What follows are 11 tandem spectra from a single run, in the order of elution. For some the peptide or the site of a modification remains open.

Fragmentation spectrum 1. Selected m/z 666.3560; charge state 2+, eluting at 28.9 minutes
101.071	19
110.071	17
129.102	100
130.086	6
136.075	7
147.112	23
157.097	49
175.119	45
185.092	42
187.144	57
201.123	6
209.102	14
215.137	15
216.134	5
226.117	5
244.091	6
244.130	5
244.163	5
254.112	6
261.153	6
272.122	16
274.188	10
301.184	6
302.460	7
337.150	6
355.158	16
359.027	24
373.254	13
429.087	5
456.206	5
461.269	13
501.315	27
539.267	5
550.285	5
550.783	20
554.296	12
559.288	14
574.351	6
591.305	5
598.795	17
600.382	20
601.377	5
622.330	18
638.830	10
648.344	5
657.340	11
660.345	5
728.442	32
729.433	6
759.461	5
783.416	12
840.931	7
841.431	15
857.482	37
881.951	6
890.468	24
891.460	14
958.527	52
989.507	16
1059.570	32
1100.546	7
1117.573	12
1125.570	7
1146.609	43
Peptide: SPSTTEQVQVVR as its M+1 isotope - 99%
Molecular formula: C55H95N17O21; Share of listed intensity explained: 46%; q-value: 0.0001; Residues the ladder does not order: none
Matched peaks: y1+ 175.12 | y2+ 274.19 | y3+ 373.25 | y4+ 501.32 | y5+ 600.38 | y6+ 728.44 | y7+ 857.48 | y8+ 958.53 | y9+ 1059.57 | y10+ 1146.61 | y11++ 622.33 | b2+ 185.09 | b3+ 272.12 | b3-H2O+ 254.11 | b4-H2O+ 355.16 | b5-H2O+ 456.21 | a2+ 157.10 | a3+ 244.13 | parent-NH3++ 657.34 | imm(Q) 101.07

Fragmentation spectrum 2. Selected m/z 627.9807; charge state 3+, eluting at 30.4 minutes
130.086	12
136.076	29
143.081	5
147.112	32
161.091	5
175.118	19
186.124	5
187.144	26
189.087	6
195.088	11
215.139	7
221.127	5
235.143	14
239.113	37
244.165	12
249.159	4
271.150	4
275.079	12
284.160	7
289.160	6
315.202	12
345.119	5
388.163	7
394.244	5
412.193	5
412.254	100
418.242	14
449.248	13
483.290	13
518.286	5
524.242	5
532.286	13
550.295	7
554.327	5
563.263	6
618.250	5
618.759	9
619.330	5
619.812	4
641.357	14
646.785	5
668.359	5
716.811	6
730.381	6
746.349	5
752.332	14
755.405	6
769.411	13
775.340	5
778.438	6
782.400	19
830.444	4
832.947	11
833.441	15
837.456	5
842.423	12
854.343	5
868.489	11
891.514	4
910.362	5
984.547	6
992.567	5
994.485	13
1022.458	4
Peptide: HTPITFGNGNSNSAAPPAK as its M+1 isotope - 85%; or HTPITFGN[Deamidated]GNSNSAAPPAK - 10%
Deamidation and a 13C precursor both add about 1 Da.
Molecular formula: C81H125N25O27; Share of listed intensity explained: 46%; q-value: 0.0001; Residues the ladder does not order: H1-T2, P3-I4, F6-N10, P17-A18
Matched peaks (best match): y1+ 147.11 | y3+ 315.20 | y4+ 412.25 | y5+ 483.29 | y6+ 554.33 | y7+ 641.36 | y8+ 755.41 | y9+ 842.42 | b2+ 239.11 | b4+ 449.25 | b5+ 550.30 | y1-NH3+ 130.09 | y4-H2O+ 394.24 | b5-H2O+ 532.29 | b10-NH3+ 1022.46 | internal AA 143.08 | internal IT-CO 187.14 | internal IT 215.14

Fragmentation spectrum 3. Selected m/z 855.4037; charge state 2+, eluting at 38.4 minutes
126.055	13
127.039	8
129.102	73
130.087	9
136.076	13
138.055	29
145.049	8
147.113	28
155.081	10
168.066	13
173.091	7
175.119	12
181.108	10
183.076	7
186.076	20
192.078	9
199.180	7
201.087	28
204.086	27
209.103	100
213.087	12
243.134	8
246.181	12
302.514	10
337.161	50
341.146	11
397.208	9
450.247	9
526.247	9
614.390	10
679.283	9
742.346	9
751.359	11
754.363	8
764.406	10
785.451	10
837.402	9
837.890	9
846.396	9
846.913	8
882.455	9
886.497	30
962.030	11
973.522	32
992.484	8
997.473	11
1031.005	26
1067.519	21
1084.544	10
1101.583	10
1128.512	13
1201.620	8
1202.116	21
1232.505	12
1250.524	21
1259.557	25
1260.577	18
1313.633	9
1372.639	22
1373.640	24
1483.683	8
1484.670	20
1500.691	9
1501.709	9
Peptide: AHQLMMDKLDESYK as its M+1 isotope - 99%
Molecular formula: C73H117N19O24S2; Share of listed intensity explained: 44%; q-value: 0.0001; Residues the ladder does not order: A1-H2, L9-D10, S12-Y13
Matched peaks: y1+ 147.11 | y3+ 397.21 | y4+ 526.25 | y6+ 754.36 | y7+ 882.46 | y8+ 997.47 | y9+ 1128.51 | y10+ 1259.56 | y11+ 1372.64 | y12+ 1500.69 | b2+ 209.10 | b3+ 337.16 | b4+ 450.25 | y1-H2O+ 129.10 | y1-NH3+ 130.09 | y12-NH3+ 1483.68 | y12-NH3++ 742.35 | a2+ 181.11 | parent-NH3++ 846.40 | imm(Y) 136.08 | y11+ M+1 1373.64

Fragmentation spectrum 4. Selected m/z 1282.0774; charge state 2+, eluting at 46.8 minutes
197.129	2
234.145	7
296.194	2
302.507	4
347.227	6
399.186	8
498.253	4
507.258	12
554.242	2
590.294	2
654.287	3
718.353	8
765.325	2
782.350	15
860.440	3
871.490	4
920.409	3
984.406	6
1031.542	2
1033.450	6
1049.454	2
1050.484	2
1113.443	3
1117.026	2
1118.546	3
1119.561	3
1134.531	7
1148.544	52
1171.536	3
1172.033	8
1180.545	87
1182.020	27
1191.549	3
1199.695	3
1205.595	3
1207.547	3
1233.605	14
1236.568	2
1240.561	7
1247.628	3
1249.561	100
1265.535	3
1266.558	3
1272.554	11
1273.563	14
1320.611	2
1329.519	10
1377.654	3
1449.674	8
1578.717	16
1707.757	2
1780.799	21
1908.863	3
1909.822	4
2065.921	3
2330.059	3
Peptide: SDPVVSYRETVSEESDQM[Oxidation]C[Carbamidomethyl]LSK as its M+1 isotope - 99%
Molecular formula: C104H168N28O43S2; Share of listed intensity explained: 69%; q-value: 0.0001; Residues the ladder does not order: S1-D2, P3-V4, S6-E9, S15-D16, S21-K22
Matched peaks: y2+ 234.15 | y3+ 347.23 | y4+ 507.26 | y5+ 654.29 | y6+ 782.35 | y8+ 984.41 | y9+ 1113.44 | y11+ 1329.52 | y13++ 765.33 | y20++ 1180.55 | b4+ 399.19 | b5+ 498.25 | b10+ 1134.53 | b11+ 1233.61 | b12+ 1320.61 | b13+ 1449.67 | b14+ 1578.72 | b16+ 1780.80 | b17+ 1908.86 | y5-CH4SO+ 590.29 | y6-CH4SO+ 718.35 | y8-CH4SO+ 920.41 | y9-CH4SO+ 1049.45 | y20-H2O++ 1171.54 | y20-NH3++ 1172.03 | parent-CH4SO++ 1249.56 | parent-H2O++ 1272.55 | internal PV 197.13 | internal PVV 296.19

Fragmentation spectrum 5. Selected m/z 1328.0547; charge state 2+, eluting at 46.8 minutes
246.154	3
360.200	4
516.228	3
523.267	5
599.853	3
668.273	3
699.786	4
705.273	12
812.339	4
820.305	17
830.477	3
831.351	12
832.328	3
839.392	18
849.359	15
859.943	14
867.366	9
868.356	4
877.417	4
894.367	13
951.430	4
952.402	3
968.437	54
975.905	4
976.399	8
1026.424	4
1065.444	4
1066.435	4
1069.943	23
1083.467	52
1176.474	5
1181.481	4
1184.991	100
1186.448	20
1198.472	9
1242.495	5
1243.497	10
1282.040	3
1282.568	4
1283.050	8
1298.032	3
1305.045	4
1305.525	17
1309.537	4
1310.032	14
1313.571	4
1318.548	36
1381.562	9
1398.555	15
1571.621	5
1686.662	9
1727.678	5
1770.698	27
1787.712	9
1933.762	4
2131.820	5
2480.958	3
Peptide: GLDTESTYPYEAEDDEC[Carbamidomethyl]RYNAR as its M+1 isotope - 99%
Molecular formula: C110H160N30O45S; Share of listed intensity explained: 74%; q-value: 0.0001; Residues the ladder does not order: G1-L2, T4-E5, P9-E11, A12-E13, C17-R18, A21-R22
Matched peaks: y2+ 246.15 | y3+ 360.20 | y4+ 523.27 | y6+ 839.39 | y7+ 968.44 | y8+ 1083.47 | y9+ 1198.47 | y11+ 1398.56 | y11++ 699.79 | y14+ 1787.71 | y14++ 894.37 | y15++ 975.91 | y16++ 1026.42 | y17++ 1069.94 | y19++ 1184.99 | y20++ 1242.50 | b5+ 516.23 | b8+ 867.37 | b14+ 1571.62 | b15+ 1686.66 | b18+ 2131.82 | b18++ 1066.44 | y8-H2O+ 1065.44 | y9-NH3+ 1181.48 | y11-NH3+ 1381.56 | y14-NH3+ 1770.70 | y15-NH3+ 1933.76 | y19-NH3++ 1176.47 | b8-H2O+ 849.36 | b12-H2O+ 1309.54 | parent-H2O++ 1318.55 | internal PYEAED 705.27 | y15++ M+1 976.40

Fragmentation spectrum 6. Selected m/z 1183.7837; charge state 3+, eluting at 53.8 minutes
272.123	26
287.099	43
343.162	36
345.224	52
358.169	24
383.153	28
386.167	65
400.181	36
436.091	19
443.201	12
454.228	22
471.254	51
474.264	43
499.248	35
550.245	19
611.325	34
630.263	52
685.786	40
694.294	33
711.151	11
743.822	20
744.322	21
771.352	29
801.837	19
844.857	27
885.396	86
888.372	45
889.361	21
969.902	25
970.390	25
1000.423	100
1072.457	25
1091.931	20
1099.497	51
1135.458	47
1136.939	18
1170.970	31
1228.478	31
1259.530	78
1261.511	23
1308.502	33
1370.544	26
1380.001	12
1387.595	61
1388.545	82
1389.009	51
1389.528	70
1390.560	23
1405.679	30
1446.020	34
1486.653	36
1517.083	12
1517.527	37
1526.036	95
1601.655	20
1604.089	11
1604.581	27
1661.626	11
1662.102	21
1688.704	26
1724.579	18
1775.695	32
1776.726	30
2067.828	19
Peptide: no reliable match

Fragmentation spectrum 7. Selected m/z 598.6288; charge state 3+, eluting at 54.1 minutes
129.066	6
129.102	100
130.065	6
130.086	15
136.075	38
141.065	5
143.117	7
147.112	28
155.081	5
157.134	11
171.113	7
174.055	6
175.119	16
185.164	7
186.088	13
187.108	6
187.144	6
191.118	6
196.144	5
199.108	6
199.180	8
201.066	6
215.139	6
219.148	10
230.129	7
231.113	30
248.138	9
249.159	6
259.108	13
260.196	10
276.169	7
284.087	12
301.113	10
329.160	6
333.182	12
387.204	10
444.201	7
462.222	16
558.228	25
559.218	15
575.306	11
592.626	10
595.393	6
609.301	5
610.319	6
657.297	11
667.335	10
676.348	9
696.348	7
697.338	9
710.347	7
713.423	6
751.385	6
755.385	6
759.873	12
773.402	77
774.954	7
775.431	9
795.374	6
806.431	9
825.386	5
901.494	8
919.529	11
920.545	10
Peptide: QFGQDVW[Dioxidation]KPTIEGEK - 90%
Molecular formula: C80H120N20O27; Share of listed intensity explained: 53%; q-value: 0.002; Residues the ladder does not order: Q1-Q4, D5-W7
Matched peaks: y1+ 147.11 | y3+ 333.18 | y4+ 462.22 | y5+ 575.31 | y6+ 676.35 | y7+ 773.40 | y7++ 387.20 | y8+ 901.49 | y11++ 667.34 | b13++ 759.87 | y1-H2O+ 129.10 | y1-NH3+ 130.09 | y4-H2O+ 444.20 | y7-H2O+ 755.39 | b2-NH3+ 259.11 | b5-H2O+ 558.23 | b5-NH3+ 559.22 | b6-H2O+ 657.30 | a2+ 248.14 | parent-H2O+++ 592.63 | internal GQD 301.11

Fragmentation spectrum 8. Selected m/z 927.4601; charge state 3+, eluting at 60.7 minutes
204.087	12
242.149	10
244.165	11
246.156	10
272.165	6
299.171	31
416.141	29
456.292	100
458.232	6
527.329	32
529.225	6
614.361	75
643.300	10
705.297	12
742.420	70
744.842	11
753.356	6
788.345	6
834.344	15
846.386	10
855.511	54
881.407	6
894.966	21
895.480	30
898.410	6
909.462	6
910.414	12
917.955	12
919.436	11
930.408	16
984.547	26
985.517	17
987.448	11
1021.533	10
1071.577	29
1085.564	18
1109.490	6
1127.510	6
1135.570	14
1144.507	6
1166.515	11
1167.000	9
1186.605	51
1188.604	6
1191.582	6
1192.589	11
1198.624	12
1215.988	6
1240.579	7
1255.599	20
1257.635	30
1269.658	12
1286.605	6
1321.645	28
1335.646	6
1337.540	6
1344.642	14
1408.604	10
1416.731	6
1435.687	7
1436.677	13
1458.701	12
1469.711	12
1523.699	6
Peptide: ANLLGLHTSNNGENSADSELQSAPLAR as its M+1 isotope - 98%
Molecular formula: C114H187N37O44; Share of listed intensity explained: 55%; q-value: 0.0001; Residues the ladder does not order: A1-L3, L4-N10, N11-E13, P24-L25, A26-R27
Matched peaks: y2+ 246.16 | y4+ 456.29 | y5+ 527.33 | y6+ 614.36 | y7+ 742.42 | y8+ 855.51 | y9+ 984.55 | y10+ 1071.58 | y11+ 1186.61 | y12+ 1257.64 | y14+ 1458.70 | b3+ 299.17 | b10+ 1021.53 | b13+ 1321.65 | b14+ 1435.69 | b18++ 898.41 | b15-NH3++ 753.36 | b17-NH3++ 846.39 | internal LQ 242.15

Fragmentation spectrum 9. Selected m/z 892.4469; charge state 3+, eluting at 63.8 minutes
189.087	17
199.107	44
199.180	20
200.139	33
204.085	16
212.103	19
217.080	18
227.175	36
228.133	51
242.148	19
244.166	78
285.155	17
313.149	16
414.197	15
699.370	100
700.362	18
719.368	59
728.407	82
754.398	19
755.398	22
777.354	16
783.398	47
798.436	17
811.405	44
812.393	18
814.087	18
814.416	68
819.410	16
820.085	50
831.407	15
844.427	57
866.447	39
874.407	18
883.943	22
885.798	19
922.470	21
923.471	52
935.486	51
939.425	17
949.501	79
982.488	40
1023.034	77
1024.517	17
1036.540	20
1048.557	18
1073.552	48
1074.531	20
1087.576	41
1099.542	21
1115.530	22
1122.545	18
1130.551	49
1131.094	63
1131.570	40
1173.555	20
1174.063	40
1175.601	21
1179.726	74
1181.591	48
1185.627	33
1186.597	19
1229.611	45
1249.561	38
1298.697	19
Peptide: TDPTNTFLYDAHLHLHVPEGATPK as its M+1 isotope - 75%; or TDPTN[Deamidated]TFLYDAHLHLHVPEGATPK - 10%
Deamidation and a 13C precursor both add about 1 Da.
Matched peaks (best match): y2+ 244.17 | y7+ 699.37 | y8+ 798.44 | y9+ 935.49 | y11+ 1185.63 | y12+ 1298.70 | y17++ 949.50 | y18++ 1023.03 | y19++ 1073.55 | y22++ 1229.61 | y22+++ 820.09 | b2+ 217.08 | b7+ 777.35 | y5-H2O++ 228.13 | y16-H2O++ 883.94 | a2+ 189.09 | internal PTN 313.15 | internal PTNT 414.20

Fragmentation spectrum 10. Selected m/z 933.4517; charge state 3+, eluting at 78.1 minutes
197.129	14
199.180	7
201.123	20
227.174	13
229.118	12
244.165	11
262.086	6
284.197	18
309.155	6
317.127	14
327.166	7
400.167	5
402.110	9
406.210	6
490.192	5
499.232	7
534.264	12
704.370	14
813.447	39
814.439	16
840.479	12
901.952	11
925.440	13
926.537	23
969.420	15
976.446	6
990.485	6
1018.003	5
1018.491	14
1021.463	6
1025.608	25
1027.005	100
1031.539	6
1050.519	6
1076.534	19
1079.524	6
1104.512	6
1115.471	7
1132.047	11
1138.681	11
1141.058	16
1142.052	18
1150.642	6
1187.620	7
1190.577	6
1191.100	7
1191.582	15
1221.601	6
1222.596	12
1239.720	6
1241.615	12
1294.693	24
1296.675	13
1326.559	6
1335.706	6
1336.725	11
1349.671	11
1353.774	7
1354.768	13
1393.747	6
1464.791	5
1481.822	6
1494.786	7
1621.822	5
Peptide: GVC[Carbamidomethyl]TVEVPSENMTVSFDKLGIQC[Carbamidomethyl]VK as its M+1 isotope - 90%
Molecular formula: C119H197N31O40S3; Share of listed intensity explained: 37%; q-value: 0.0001; Residues the ladder does not order: G1-C3, P8-M12, S15-L19, G20-I21, C23-K25
Matched peaks: y3+ 406.21 | y4+ 534.26 | y6+ 704.37 | y11+ 1294.69 | y12+ 1393.75 | y13+ 1494.79 | y18++ 1027.01 | y19++ 1076.53 | y20++ 1141.06 | y21++ 1190.58 | b3+ 317.13 | y18-H2O++ 1018.00 | y18-NH3++ 1018.49 | y20-H2O++ 1132.05 | b4-H2O+ 400.17 | b5-H2O+ 499.23 | internal LGI 284.20 | internal C[Carbamidomethyl]TVE 490.19

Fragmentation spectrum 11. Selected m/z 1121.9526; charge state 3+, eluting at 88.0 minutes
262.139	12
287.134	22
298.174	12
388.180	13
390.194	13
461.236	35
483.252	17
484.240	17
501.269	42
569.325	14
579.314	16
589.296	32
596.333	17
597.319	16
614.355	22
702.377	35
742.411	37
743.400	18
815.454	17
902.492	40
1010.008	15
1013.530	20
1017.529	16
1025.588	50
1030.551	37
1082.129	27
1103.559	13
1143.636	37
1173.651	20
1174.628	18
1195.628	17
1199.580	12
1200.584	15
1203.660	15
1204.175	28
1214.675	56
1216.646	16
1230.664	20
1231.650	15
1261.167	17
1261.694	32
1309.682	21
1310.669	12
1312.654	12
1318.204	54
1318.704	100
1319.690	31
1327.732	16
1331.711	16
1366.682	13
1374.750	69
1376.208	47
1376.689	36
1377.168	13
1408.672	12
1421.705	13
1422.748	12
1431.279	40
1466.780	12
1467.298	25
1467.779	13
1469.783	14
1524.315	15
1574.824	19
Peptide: LTTNALLNDQDLPVRVEAAIALQSLLQAQDK as its M+2 isotope - 99%
Molecular formula: C146H249N41O49; Share of listed intensity explained: 64%; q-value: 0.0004; Residues the ladder does not order: L1-N4, Q10-D11, P13-A19, D30-K31
Matched peaks: y2+ 262.14 | y3+ 390.19 | y4+ 461.24 | y5+ 589.30 | y6+ 702.38 | y7+ 815.45 | y8+ 902.49 | y9+ 1030.55 | y10+ 1143.64 | y11+ 1214.68 | y12+ 1327.73 | y19++ 1025.59 | y20++ 1082.13 | y22++ 1203.66 | y23++ 1261.17 | y24++ 1318.20 | y25++ 1374.75 | y26++ 1431.28 | y27++ 1466.78 | b5+ 501.27 | b6+ 614.36 | b11+ 1199.58 | b12+ 1312.65 | b23++ 1230.66 | y9-NH3+ 1013.53 | y24-NH3++ 1309.68 | b3-H2O+ 298.17 | b5-H2O+ 483.25 | b5-NH3+ 484.24 | b6-H2O+ 596.33 | b6-NH3+ 597.32 | internal TNA 287.13 | internal TTNA 388.18 | b11+ M+1 1200.58 | y24++ M+1 1318.70

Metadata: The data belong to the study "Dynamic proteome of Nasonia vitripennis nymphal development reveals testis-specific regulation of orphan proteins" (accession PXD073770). Sample origin: Nasonia vitripennis. Digestion of the proteins employed trypsin. Instrument of acquisition: Q Exactive HF.